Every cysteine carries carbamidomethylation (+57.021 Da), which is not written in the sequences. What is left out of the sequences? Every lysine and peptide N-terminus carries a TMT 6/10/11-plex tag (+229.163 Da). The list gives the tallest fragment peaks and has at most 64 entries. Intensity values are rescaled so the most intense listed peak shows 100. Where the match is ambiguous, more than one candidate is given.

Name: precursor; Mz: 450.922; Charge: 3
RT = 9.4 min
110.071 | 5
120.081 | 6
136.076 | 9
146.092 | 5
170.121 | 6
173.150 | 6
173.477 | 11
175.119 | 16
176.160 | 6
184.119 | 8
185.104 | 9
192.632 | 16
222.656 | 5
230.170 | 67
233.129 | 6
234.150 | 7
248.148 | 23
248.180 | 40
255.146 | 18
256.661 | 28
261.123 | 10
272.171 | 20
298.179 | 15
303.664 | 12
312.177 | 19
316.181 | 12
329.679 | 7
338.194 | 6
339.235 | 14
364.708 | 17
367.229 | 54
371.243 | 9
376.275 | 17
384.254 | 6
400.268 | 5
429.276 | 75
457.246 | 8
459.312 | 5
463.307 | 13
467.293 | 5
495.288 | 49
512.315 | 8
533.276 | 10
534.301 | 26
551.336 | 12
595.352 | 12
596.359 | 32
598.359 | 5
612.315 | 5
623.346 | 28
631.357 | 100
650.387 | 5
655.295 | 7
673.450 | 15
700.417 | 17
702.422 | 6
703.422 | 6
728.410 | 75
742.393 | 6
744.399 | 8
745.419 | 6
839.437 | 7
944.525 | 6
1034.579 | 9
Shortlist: {"HQQPPYVPR": "99%"}
Explained intensity: 58%; Bond coverage: 8 of 8; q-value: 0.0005; Protein: Phototropin (PHOT, Q8LPD9); Protein positions: 722-730; Species: Chlamydomonas reinhardtii; Neutral mass: 1349.744 Da; Order taken from the database: none
What each peak is: 110.071 is immonium H; 136.076 is immonium Y; 175.119 is y1; 184.119 is b1^2; 230.170 is cleaved tag; 233.129 is internal-PY-CO; 248.148 is b2^2; 255.146 is y2-NH3; 261.123 is internal-PY; 272.171 is y2; 303.664 is b3-NH3^2; 312.177 is b3^2; 316.181 is y5^2; 339.235 is a1; 364.708 is y6^2; 367.229 is b1; 371.243 is y3; 457.246 is internal-PPYV; 467.293 is a2; 495.288 is b2; 534.301 is y4; 595.352 is a3; 623.346 is b3; 631.357 is y5; 728.410 is y6; 839.437 is y7-NH3

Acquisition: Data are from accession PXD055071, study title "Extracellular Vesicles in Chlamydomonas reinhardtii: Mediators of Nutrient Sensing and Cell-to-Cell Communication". Sample origin: Chlamydomonas reinhardtii. Recorded for this sample: material: extracellular vesicles from culture medium. Cleaved with trypsin. Run on Orbitrap Fusion, fragmented with HCD.